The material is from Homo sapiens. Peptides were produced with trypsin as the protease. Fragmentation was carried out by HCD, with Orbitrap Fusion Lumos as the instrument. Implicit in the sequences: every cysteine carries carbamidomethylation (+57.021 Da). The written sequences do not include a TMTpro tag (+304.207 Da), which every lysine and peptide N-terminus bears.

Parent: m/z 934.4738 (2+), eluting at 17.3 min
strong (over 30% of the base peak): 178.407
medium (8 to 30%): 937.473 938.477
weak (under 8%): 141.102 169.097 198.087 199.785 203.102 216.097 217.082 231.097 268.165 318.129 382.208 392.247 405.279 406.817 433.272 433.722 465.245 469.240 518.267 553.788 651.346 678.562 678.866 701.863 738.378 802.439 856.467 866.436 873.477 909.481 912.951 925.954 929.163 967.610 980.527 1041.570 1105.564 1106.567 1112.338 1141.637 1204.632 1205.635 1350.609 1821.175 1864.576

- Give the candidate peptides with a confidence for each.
  1. QM(ox)ASQAPAVNTLTES | very high

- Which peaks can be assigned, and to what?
  433.272 (b1); 651.346 (b3); 738.378 (b4); 866.436 (b5); 937.473 (b6); 1105.564 (b8); 1204.632 (b9); 217.082 (y2-H2O); 318.129 (y3-H2O); 802.439 (b5-CH4SO); 873.477 (b6-CH4SO); 1041.570 (b8-CH4SO); 405.279 (a1); 909.481 (a6); 925.954 (p-NH3²⁺); 938.477 (b6+i); 1205.635 (b9+i)

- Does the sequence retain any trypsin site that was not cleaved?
  Zero missed sites.

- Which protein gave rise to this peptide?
  Nuclear pore complex protein Nup214 (NUP214, P35658), residues 1100 to 1114.

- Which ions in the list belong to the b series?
  b1, b3, b4, b5, b6, b8 and b9.